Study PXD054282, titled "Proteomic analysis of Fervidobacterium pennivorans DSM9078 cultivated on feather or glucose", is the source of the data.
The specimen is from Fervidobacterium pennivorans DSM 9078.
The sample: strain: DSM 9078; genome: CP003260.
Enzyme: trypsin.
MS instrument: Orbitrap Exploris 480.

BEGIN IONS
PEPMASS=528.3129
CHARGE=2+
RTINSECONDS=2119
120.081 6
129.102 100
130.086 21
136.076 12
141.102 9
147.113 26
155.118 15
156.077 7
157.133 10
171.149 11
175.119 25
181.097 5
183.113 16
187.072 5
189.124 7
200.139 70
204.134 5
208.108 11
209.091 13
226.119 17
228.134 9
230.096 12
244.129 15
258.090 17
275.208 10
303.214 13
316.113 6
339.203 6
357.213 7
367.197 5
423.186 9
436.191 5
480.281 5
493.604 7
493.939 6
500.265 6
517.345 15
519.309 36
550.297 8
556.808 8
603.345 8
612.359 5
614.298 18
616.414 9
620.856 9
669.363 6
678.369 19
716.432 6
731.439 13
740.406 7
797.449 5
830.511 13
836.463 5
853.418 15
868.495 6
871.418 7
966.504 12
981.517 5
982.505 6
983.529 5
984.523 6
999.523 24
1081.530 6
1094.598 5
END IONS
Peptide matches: {"QPVDVTIKR": "99%"}
PTMs: none | Molecular formula: C46H82N14O14 | Theoretical neutral mass: 1054.6135 Da | Precursor error: -2.1 ppm | Protein match: Mismatch repair ATPase (MutS family) (Ferpe_0544, H9UAY9) | Location: 281-289 | Residues the ladder does not order: Q1-P2, T6-I7
Explained peaks:
175.119	y1
303.214	y2
517.345	y4
616.414	y5
731.439	y6
830.511	y7
226.119	b2
208.108	b2-H2O
209.091	b2-NH3
423.186	b4-NH3
519.309	precursor-H2O++